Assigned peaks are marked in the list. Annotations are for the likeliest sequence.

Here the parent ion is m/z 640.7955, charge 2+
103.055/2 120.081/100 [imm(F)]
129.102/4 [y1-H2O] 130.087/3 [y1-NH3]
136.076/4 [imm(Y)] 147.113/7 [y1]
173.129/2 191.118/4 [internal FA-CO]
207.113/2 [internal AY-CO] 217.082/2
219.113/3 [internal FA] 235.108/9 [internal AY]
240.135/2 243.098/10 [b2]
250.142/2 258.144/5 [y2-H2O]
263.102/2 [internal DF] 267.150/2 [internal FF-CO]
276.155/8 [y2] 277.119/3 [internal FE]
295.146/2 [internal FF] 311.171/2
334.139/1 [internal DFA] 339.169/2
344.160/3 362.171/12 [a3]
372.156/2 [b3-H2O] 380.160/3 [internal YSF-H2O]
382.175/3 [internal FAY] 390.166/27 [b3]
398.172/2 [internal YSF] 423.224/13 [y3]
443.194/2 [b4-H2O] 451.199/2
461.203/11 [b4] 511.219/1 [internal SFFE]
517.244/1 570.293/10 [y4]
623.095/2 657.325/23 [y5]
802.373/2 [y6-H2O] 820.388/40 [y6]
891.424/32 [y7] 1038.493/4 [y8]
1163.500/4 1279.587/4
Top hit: (fo)-VDFAYSFFEK
Reliability: 0.85
Mass error: +0.3 ppm
Intensity explained: 92%
Bonds covered: 8 of 9

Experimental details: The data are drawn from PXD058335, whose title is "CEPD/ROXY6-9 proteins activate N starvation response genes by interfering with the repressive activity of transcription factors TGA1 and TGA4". This one is from Arabidopsis thaliana. Sample details: strain: Col-0; material: root; treatment: biotin 150 µM, 1 h; extract: streptavidin pull-down of biotinylated proteins. Proteolytic enzyme: trypsin. The data come from Q Exactive HF. Charge deconvolution was applied to those fragments whose charge was readable.